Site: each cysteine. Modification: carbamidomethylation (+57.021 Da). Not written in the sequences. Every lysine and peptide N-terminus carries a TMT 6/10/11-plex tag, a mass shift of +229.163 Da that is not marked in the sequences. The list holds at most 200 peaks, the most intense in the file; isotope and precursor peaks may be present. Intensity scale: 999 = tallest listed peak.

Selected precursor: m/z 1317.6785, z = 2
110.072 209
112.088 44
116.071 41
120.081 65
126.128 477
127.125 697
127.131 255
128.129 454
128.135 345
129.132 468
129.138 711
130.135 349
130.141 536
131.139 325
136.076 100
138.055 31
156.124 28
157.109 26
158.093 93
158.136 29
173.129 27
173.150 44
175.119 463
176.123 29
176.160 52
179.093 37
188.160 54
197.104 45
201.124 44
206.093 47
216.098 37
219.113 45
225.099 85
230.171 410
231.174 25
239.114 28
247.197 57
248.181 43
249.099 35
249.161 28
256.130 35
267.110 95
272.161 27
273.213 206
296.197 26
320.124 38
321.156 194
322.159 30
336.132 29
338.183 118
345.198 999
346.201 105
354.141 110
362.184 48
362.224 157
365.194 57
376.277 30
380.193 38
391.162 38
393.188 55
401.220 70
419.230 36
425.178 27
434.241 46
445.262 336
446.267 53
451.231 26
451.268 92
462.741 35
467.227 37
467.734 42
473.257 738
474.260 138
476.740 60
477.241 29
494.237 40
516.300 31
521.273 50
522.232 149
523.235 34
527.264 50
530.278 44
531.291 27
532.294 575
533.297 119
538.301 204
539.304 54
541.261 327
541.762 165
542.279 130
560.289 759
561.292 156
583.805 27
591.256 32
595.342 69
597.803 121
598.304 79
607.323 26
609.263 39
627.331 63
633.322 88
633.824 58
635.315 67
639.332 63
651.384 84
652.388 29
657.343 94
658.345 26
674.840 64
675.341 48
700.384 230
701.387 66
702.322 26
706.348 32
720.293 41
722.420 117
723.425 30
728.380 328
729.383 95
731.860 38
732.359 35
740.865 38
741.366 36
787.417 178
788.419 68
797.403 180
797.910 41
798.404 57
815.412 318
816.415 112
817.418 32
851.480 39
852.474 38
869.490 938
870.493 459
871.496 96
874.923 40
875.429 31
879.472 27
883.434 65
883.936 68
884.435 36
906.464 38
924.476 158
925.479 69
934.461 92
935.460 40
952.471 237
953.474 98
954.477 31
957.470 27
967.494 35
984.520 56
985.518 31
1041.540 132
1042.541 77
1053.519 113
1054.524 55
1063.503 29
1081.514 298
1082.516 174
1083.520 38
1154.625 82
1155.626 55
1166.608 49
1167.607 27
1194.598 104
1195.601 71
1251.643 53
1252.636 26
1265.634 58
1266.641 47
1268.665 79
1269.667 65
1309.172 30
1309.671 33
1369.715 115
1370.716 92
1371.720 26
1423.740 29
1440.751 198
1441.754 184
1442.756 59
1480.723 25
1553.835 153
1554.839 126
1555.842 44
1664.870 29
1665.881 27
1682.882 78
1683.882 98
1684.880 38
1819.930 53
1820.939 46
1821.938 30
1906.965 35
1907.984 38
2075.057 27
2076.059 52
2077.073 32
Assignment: DQSPASHEIATNLGDFAISLYR (confidence 99%)
Mods: only the fixed ones
Elemental formula: C113[13C]4H181N30[15N]O38
Calculated monoisotopic mass: 2633.3288 Da
Precursor error: +5.2 ppm
Share of listed intensity explained: 88%
Bonds covered: 21 of 21
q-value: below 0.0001
Observed mass: 2633.342 Da
Stretches of unproven order: none
Fragment assignments:
110.07: imm. H
112.09: imm. R-NH3
120.08: imm. F
126.13: tag reporter
127.13: tag reporter
127.13: tag reporter
128.13: tag reporter
128.14: tag reporter
129.13: tag reporter
129.14: tag reporter
130.14: tag reporter
130.14: tag reporter
131.14: tag reporter
136.08: imm. Y
157.11: y1-H2O
158.09: y1-NH3
173.13: IS-CO internal
175.12: y1
176.12: y1 isotope
197.10: SH-CO internal
201.12: IS internal
216.10: QS internal
219.11: FA internal
225.10: SH internal
230.17: intact tag
231.17: intact tag isotope
239.11: HE-CO internal
249.10: HE-H2O internal
256.13: SPA internal
267.11: HE internal
272.16: AIS internal
320.12: GDF internal
321.16: y2-NH3
322.16: y2-NH3 isotope
336.13: SHE-H2O internal
338.18: y2
345.20: b1
346.20: b1 isotope
354.14: SHE internal
362.18: HEI-H2O internal
380.19: HEI internal
391.16: GDFA internal
393.19: PASH internal
419.23: FAIS internal
425.18: ASHE internal
434.24: y3-NH3
445.26: a2
446.27: a2 isotope
451.23: HEIA internal
451.27: y3
467.23: SHEI internal
473.26: b2
474.26: b2 isotope
521.27: y4-NH3
522.23: PASHE internal
523.24: PASHE internal isotope
532.29: a3
533.30: a3 isotope
538.30: y4
539.30: y4 isotope
542.28: b3-H2O
560.29: b3
561.29: b3 isotope
635.32: PASHEI internal
639.33: b4-H2O
651.38: y5
652.39: y5 isotope
657.34: b4
658.35: b4 isotope
674.84: b11-H2O++
675.34: b11-H2O++ isotope
700.38: a5
701.39: a5 isotope
722.42: y6
723.43: y6 isotope
728.38: b5
729.38: b5 isotope
731.86: b12-H2O++
732.36: b12-H2O++ isotope
740.87: b12++
741.37: b12++ isotope
787.42: a6
788.42: a6 isotope
797.40: b13++
797.91: b13++ isotope
798.40: b13++ 2nd isotope
815.41: b6
816.42: b6 isotope
817.42: b6 2nd isotope
851.48: y7-H2O
869.49: y7
870.49: y7 isotope
871.50: y7 2nd isotope
874.92: b15-NH3++
875.43: b15-NH3++ isotope
883.43: b15++
883.94: b15++ isotope
884.44: b15++ 2nd isotope
924.48: a7
925.48: a7 isotope
934.46: b7-H2O
935.46: b7-H2O isotope
952.47: b7
953.47: b7 isotope
954.48: b7 2nd isotope
967.49: y8-NH3
984.52: y8
985.52: y8 isotope
1041.54: y9
1042.54: y9 isotope
1053.52: a8
1054.52: a8 isotope
1063.50: b8-H2O
1081.51: b8
1082.52: b8 isotope
1083.52: b8 2nd isotope
1154.63: y10
1155.63: y10 isotope
1166.61: a9
1167.61: a9 isotope
1194.60: b9
1195.60: b9 isotope
1251.64: y11-NH3
1252.64: y11-NH3 isotope
1265.63: b10
1266.64: b10 isotope
1268.67: y11
1269.67: y11 isotope
1309.17: parent-NH3++
1309.67: parent-NH3++ isotope
1369.72: y12
1370.72: y12 isotope
1371.72: y12 2nd isotope
1440.75: y13
1441.75: y13 isotope
1442.76: y13 2nd isotope
1480.72: b12
1553.84: y14
1554.84: y14 isotope
1555.84: y14 2nd isotope
1664.87: y15-H2O
1665.88: y15-H2O isotope
1682.88: y15
1683.88: y15 isotope
1684.88: y15 2nd isotope
1819.93: y16
1820.94: y16 isotope
1821.94: y16 2nd isotope
1906.97: y17
1907.98: y17 isotope
2075.06: y19
2076.06: y19 isotope
2077.07: y19 2nd isotope

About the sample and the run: The sample is from Mus musculus. Experimental condition: material: skeletal muscle. The protease used was trypsin. Data were collected on Q Exactive HF.